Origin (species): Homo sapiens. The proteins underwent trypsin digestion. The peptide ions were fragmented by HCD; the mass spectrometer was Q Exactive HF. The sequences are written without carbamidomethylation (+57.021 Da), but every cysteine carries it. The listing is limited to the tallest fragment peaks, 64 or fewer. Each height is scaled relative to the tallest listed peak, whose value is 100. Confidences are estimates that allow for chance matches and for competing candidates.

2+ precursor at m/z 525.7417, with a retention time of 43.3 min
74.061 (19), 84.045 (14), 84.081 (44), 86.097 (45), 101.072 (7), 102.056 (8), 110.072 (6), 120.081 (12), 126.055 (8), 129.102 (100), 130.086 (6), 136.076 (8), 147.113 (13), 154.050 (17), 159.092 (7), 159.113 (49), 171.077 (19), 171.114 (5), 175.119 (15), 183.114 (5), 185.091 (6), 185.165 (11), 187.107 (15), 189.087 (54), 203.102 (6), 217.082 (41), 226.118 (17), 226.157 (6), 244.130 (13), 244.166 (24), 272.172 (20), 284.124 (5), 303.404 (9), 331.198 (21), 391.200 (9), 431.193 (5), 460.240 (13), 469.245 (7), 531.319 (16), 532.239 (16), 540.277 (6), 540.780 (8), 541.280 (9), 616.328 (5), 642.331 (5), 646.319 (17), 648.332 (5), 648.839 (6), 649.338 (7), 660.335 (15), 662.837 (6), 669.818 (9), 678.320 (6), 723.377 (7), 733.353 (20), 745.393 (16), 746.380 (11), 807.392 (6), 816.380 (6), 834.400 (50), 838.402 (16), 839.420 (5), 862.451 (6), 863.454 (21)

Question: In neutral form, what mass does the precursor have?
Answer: 1049.469 Da, where the mass equals 2 times (m/z − 1.00728).

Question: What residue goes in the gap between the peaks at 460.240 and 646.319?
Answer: For a gap of 186.079, the match is tryptophan (W), with residue mass 186.079.

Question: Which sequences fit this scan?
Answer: SETSWESPK (0.99)

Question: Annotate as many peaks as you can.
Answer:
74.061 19 immonium T
84.045 14 immonium E-H2O
84.081 44 immonium K-NH3
86.097 45 ?
101.072 7 ?
102.056 8 immonium E
110.072 6 ?
120.081 12 ?
126.055 8 ?
129.102 100 y1-H2O
130.086 6 y1-NH3
136.076 8 ?
147.113 13 y1
154.050 17 ?
159.092 7 immonium W
159.113 49 ?
171.077 19 ?
171.114 5 ?
175.119 15 ?
183.114 5 ?
185.091 6 ?
185.165 11 ?
187.107 15 ?
189.087 54 a2
203.102 6 ?
217.082 41 b2
226.118 17 ?
226.157 6 y2-H2O
244.130 13 ?
244.166 24 y2
272.172 20 ?
284.124 5 ?
303.404 9 ?
331.198 21 y3
391.200 9 ?
431.193 5 ?
460.240 13 y4
469.245 7 ?
531.319 16 ?
532.239 16 ?
540.277 6 ?
540.780 8 ?
541.280 9 ?
616.328 5 ?
642.331 5 ?
646.319 17 y5
648.332 5 ?
648.839 6 ?
649.338 7 ?
660.335 15 ?
662.837 6 ?
669.818 9 ?
678.320 6 ?
723.377 7 ?
733.353 20 y6
745.393 16 ?
746.380 11 ?
807.392 6 ?
816.380 6 ?
834.400 50 y7
838.402 16 ?
839.420 5 ?
862.451 6 ?
863.454 21 ?

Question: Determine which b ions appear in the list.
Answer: b2.

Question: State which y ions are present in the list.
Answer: y1, y2, y3, y4, y5, y6 and y7.